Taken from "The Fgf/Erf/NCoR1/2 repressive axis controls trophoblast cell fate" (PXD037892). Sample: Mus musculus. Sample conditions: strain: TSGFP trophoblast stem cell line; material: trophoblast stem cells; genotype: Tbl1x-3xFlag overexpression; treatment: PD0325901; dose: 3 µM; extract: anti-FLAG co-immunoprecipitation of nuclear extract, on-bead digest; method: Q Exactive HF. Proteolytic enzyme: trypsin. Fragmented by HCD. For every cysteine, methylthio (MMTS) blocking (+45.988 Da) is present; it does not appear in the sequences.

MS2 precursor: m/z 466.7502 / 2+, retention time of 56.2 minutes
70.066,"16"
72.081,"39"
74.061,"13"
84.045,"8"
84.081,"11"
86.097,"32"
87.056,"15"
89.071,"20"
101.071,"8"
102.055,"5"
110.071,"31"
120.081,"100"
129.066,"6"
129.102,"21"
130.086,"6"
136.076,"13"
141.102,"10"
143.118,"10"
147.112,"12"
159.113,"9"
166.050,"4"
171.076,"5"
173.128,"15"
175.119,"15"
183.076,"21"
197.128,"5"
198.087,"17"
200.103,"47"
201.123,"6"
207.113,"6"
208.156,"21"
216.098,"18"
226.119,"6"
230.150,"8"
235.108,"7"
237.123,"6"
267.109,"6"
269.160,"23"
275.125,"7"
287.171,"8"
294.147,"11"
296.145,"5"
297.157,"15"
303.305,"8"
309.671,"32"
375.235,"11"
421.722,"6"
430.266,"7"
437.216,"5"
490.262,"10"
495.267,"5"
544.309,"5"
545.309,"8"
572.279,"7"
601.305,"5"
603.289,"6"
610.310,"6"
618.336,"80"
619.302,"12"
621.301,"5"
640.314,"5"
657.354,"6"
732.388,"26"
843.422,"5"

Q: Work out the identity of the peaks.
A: 175.12: y1 +R, 618.34: y5, 309.67: y5++, 129.07: b2 +AG, 216.10: b3 +S, 601.31: y5-NH3, 198.09: b3-H2O, 297.16: b4-H2O, 101.07: a2, 70.07: imm. P, 72.08: imm. V, 84.05: imm. Q-NH3, 120.08: imm. F

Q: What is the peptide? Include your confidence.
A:
1) AGSVPQAFR, probability 90%

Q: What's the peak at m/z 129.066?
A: m/z 129.066 is b2: the first 2 residues (AG), charge 1+.